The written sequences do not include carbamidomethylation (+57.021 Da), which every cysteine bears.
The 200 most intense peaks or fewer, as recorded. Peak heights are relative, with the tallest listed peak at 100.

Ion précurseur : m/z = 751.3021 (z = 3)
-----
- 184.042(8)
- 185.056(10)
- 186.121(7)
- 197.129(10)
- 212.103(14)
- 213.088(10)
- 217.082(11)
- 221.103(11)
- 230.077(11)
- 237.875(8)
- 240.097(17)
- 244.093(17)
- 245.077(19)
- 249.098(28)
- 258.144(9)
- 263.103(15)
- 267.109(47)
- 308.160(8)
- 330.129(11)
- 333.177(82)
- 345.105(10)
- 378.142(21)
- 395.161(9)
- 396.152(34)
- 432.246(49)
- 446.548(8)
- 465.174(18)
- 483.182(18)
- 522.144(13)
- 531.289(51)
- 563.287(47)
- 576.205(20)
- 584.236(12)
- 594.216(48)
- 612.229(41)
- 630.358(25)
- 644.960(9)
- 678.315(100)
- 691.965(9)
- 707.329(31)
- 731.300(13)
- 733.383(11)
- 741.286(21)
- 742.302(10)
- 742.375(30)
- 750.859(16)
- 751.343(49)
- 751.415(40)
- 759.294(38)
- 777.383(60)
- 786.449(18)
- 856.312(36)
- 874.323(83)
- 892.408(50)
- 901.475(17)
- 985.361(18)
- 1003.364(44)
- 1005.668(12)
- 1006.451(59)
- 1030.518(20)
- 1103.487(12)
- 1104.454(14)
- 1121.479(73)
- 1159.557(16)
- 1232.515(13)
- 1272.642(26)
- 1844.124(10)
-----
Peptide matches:
- EHESEFDEQDNDVDMVGEK (99%)
Mods: none
Bonds covered: 15 of 18
Protein's organism: Saccharomyces cerevisiae
Measured neutral mass: 2250.884 Da
Order not fixed by the main ion series: E1-H2, G17-K19
Ions assigned:
mz,ion
678.315,y6
874.323,b7
333.177,y3
1121.479,y10
777.383,y7
1006.451,y9
892.408,y8
432.246,y4
594.216,b5-H2O
563.287,y5
267.109,b2
1003.364,b8
612.229,b5
759.294,b6
856.312,b7-H2O
396.152,b3
249.098,b2-H2O
741.286,b6-H2O
378.142,b3-H2O
245.077,int. DE
483.182,b4
465.174,b4-H2O
985.361,b8-H2O
244.093,int. QD
263.103,int. FD
1104.454,y10-NH3
1232.515,y11-NH3
731.300,a6
230.077,int. DN
330.129,int. DVD
217.082,int. ES
345.105,int. DND
258.144,y2-H2O

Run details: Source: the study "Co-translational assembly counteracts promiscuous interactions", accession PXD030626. The sample analysed here came from Saccharomyces cerevisiae. Sample conditions: material: affinity pull-down eluate. Peptides were generated by digestion with trypsin. Acquired on Orbitrap Fusion Lumos. Fragment m/z values are singly charged equivalents where a charge could be assigned, and as recorded otherwise.